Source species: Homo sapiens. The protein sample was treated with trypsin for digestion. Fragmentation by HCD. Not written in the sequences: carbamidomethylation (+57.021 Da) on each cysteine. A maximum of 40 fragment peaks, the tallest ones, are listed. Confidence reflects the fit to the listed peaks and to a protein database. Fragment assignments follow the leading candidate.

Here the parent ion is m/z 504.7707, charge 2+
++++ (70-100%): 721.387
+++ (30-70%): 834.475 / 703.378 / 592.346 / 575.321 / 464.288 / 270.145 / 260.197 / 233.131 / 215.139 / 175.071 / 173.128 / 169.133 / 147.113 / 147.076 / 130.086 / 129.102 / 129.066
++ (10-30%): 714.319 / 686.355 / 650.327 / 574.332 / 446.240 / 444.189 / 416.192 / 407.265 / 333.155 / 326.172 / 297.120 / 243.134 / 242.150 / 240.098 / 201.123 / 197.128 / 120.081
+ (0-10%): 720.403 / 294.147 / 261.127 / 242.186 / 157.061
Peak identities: 120.081 (F immonium), 129.102 (y(1)-H2O), 130.086 (y(1)-NH3), 147.076 (a(2)), 147.113 (y(1)), 157.061 (b(2)-H2O), 173.128 (SL-CO internal), 175.071 (b(2)), 201.123 (SL internal), 215.139 (LQ(deam)-CO internal), 242.186 (y(2)-H2O), 243.134 (LQ(deam) internal), 260.197 (y(2)), 270.145 (b(3)-H2O), 333.155 (QGF internal), 407.265 (y(3)), 446.240 (QGFL internal), 464.288 (y(4)), 575.321 (y(5)-NH3), 592.346 (y(5)), 721.387 (y(6)), 834.475 (y(7))
Peptide: SSLQ(deam)QGFLK (0.99)
Precursor error: -1.9 ppm
Intensity explained: 69%
Observed mass: 1007.527 Da